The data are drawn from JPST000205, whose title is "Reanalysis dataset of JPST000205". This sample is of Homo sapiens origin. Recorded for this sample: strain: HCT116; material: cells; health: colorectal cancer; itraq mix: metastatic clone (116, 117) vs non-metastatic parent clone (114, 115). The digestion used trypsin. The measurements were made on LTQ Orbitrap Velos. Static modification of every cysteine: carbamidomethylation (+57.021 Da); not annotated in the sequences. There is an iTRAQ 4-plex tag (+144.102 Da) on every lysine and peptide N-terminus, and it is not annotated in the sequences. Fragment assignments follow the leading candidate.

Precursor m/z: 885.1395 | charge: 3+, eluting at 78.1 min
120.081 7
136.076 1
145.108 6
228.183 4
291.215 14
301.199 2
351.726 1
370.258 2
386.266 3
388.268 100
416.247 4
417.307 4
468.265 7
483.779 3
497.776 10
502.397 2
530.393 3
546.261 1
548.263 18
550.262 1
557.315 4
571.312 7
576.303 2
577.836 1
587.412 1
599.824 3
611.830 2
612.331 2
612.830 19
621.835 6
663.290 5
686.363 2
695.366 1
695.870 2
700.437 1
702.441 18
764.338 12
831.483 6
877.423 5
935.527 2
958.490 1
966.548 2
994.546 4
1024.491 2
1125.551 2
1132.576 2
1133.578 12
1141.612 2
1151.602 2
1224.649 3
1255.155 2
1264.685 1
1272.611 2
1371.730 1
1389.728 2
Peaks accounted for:
388.268  y2
612.830  b8-H2O(2+)
548.263  DCK internal
702.441  b4
291.215  y1
1133.578  b15(2+)
497.776  b6(2+)
120.081  Imm-F
571.312  b7(2+)
468.265  y5(2+)
831.483  b5
621.835  b8(2+)
663.290  DCKD internal
417.307  b1
416.247  b5(2+)
994.546  b6
530.393  b2
1224.649  b8-H2O
370.258  y2-H2O
1151.602  y7
935.527  y5
1389.728  b9
686.363  b9-H2O(2+)
576.303  y7(2+)
1141.612  b7
502.397  a2
695.870  b9(2+) M+1
966.548  a6
351.726  b4(2+)
1371.730  b9-H2O
1264.685  y8
695.366  b9(2+)
136.076  Imm-Y
587.412  b3
Candidates, best first:
* KIGDEYFTFITDCKDPK | 99%
Chemical formula: C110[13C]12H189N25[15N]4O34S
Error: +0.4 ppm
Intensity explained: 82%
Bonds covered: 13 of 16
Source protein: T-complex protein 1 subunit gamma (CCT3, P49368)
Protein positions: 354-370
Protein's organism: Homo sapiens
Residues the ladder does not order: T11-D12, C13-D15